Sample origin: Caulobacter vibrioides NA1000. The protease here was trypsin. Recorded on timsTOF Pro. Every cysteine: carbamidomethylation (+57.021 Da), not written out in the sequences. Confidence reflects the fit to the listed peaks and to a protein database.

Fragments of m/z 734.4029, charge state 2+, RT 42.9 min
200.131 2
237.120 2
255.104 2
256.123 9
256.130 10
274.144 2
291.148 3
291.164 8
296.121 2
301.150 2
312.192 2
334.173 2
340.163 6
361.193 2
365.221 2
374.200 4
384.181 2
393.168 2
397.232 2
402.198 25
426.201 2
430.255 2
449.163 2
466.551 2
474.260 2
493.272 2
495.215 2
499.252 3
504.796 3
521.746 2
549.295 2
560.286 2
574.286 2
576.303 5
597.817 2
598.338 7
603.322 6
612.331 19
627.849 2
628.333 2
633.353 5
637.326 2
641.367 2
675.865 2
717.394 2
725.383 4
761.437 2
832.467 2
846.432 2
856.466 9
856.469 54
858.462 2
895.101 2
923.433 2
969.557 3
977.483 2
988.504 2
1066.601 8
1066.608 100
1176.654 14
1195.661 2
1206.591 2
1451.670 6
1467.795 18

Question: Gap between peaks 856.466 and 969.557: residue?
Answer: Difference 113.091, in line with leucine or isoleucine (L/I) (residue mass 113.084).

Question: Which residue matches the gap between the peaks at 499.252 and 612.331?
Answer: The distance between the peaks is 113.079, which fits the residue mass of leucine or isoleucine (L/I), 113.084.

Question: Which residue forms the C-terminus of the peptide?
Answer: Arginine [R].

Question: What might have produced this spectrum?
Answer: TTAQPLPGVEIWR
Certainty: firm, 99%

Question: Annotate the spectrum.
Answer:
- 256.13: b3-H2O
- 274.14: b3
- 301.15: int(TAQ)
- 361.19: y2
- 374.20: a4
- 384.18: b4-H2O
- 402.20: b4
- 499.25: b5
- 603.32: y4
- 612.33: b6
- 633.35: y11²⁺
- 725.38: precursor-H2O²⁺
- 856.47: y7
- 969.56: y8
- 977.48: b10-NH3
- 1066.61: y9
- 1176.65: y10-H2O
- 1467.80: precursor

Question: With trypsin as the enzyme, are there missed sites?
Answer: Count: 0.